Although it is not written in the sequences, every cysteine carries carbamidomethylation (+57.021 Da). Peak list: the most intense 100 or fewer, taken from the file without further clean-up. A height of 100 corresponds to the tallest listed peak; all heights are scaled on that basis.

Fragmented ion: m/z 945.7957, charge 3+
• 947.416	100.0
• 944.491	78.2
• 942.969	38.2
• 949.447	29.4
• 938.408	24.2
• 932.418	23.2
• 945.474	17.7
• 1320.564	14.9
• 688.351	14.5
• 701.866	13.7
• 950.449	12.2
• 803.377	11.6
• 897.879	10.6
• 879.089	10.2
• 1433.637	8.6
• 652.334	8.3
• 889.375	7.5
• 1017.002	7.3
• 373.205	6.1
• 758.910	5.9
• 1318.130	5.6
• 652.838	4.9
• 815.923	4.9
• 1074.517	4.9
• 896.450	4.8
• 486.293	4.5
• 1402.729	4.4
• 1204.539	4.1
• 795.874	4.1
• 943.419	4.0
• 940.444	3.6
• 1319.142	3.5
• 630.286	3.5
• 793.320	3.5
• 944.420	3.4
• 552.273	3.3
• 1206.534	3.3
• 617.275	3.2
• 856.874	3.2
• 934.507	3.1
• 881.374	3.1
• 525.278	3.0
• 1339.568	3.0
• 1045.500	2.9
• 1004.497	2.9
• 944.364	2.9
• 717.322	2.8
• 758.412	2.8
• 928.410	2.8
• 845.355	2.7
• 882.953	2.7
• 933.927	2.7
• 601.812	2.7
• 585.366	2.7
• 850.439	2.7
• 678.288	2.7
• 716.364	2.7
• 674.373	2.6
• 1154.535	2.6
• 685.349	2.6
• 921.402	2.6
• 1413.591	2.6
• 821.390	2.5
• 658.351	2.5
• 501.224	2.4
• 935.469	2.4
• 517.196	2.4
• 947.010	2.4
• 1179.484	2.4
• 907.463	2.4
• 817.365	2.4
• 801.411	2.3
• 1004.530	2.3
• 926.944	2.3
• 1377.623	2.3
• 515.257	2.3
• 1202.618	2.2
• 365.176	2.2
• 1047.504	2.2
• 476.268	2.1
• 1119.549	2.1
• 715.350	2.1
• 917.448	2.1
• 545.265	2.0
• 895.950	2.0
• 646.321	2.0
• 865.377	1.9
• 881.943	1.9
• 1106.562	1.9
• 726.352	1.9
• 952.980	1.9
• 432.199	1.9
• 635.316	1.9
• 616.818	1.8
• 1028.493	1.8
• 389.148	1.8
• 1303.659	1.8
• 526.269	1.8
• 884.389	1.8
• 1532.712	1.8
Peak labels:
| m/z | ion |
|---|---|
| 389.148 | int(IDC) |
| 476.268 | y4 |
| 616.818 | b11^2 |
| 652.334 | b12^2 |
| 652.838 | b12^2+i |
| 688.351 | y6 |
| 701.866 | b13^2 |
| 717.322 | y12^2 |
| 758.412 | b14^2 |
| 803.377 | y7 |
| 815.923 | b15^2 |
| 879.089 | y23^3 |
| 895.950 | b16^2 |
| 932.418 | y8 |
| 1017.002 | b18^2 |
| 1045.500 | y9 |
| 1074.517 | b19^2 |
| 1119.549 | b10 |
| 1303.659 | b12 |
| 1318.130 | y23^2 |
| 1320.564 | y11 |
| 1402.729 | b13 |
| 1433.637 | y12 |
| 1532.712 | y13 |
Top candidate: ISPDIAEQHQLAVIDCLEDPDDTLK
Posterior probability: 99%
Runners-up: none found
Modified residues: only the fixed ones; Formula: C121H195N31O45S; Calculated monoisotopic mass: 2834.3644 Da; Precursor mass error: +0.3 ppm; Matched intensity: 24%; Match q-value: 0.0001; Order taken from the database: I1-S2, P3-Q10, P20-D21, D22-K25

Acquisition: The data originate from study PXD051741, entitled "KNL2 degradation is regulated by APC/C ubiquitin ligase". Material from Arabidopsis thaliana was analysed. Sample conditions: extract: IgG bead affinity purification, in-gel tryptic digest. Proteins were digested with trypsin. Mass spectrometer used: maXis.